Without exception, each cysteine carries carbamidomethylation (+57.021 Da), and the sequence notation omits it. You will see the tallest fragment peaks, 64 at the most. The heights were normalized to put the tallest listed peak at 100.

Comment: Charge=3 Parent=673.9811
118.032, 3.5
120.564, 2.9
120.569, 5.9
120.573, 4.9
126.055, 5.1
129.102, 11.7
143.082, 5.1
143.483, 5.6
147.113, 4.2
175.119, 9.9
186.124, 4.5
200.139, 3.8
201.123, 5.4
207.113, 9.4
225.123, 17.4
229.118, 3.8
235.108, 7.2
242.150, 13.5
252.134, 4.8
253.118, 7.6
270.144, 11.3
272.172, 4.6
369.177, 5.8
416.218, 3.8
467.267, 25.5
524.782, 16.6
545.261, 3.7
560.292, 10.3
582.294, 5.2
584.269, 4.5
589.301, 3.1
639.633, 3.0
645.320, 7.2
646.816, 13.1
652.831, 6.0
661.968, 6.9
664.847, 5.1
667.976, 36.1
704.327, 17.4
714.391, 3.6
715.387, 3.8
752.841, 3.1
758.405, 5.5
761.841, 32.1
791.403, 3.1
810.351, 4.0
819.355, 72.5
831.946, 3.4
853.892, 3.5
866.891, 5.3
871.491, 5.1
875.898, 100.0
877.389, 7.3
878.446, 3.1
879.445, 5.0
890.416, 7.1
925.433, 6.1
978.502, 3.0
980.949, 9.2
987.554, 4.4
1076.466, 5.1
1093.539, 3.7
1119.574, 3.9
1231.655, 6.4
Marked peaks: 175.119 [y1 +R], 467.267 [y8²⁺], 524.782 [y9²⁺ +D], 582.294 [y10²⁺ +D], 646.816 [y11²⁺ +E], 704.327 [y12²⁺ +D], 761.841 [y13²⁺ +D], 819.355 [y14²⁺ +D], 875.898 [y15²⁺ +L], 584.269 [y15³⁺], 925.433 [y16²⁺ +V], 270.144 [b2 +[+42.0106]-QV], 752.841 [y13-H2O²⁺], 810.351 [y14-H2O²⁺], 866.891 [y15-H2O²⁺], 252.134 [b2-H2O], 253.118 [b2-NH3], 143.082 [a1], 242.150 [a2], 667.976 [precursor-H2O³⁺], 201.123 [LD-CO internal], 229.118 [LD internal]
Best match: [+42.0106]-QVLDDDEDDGFRSTPLR
P(correct): 75%
Other candidates: nothing close
Precursor neutral mass: 2018.921 Da

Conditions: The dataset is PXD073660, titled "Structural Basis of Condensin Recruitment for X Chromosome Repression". In terms of species, the sample is from Caenorhabditis elegans. Sample details: treatment: BS3 cross-linking; dose: 0.5 mM BS3; extract: in-gel trypsin digest of cross-linked bands. The sample was digested using trypsin. The instrument used was Orbitrap Ascend.